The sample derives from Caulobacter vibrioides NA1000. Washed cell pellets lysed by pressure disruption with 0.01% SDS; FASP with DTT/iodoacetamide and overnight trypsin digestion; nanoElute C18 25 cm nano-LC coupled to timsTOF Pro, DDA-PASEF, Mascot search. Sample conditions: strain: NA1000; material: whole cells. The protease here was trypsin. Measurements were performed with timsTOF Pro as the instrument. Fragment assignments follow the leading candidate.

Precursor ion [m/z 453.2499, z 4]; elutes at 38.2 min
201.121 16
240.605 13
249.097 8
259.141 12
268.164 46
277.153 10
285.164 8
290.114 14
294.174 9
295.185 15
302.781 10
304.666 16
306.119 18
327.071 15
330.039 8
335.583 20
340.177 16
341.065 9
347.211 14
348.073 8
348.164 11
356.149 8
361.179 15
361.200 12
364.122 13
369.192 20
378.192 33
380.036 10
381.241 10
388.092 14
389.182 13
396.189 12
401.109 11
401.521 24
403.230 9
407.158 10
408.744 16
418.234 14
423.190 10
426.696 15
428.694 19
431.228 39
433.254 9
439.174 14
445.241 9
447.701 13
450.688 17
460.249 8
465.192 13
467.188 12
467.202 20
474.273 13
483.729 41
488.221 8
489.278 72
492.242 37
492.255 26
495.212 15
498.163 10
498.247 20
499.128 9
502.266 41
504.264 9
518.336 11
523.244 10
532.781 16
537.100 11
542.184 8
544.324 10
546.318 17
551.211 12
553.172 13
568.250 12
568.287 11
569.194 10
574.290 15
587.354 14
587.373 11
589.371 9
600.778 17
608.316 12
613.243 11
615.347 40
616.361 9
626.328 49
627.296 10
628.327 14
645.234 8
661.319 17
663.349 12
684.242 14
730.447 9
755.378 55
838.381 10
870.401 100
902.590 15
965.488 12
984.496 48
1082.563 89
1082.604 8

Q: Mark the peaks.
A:
489.278 y(4)
626.328 y(5)
755.378 y(6)
378.192 y(6)^2
870.401 y(7)
492.255 y(8)^2
1082.563 y(9)
268.164 b(3)
615.347 b(6)
608.316 y(5)-18
304.666 y(5)-18^2
369.192 y(6)-18^2
426.696 y(7)-18^2
965.488 y(8)-18
483.729 y(8)-17^2
532.781 y(9)-18^2
587.354 a(6)
431.228 int. PGLY
502.266 int. PGLYA

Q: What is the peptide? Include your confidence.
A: LPGLYAIVLDEHGERK [99%]

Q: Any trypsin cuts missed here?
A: The missed-cleavage count is 1, with no cut after R15.

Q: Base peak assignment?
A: The peak at m/z 870.401 is y(7): the last 7 residues (DEHGERK), charge 1+.

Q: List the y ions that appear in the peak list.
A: y4, y5, y6, y7, y8 and y9.

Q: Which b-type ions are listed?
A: b3 and b6.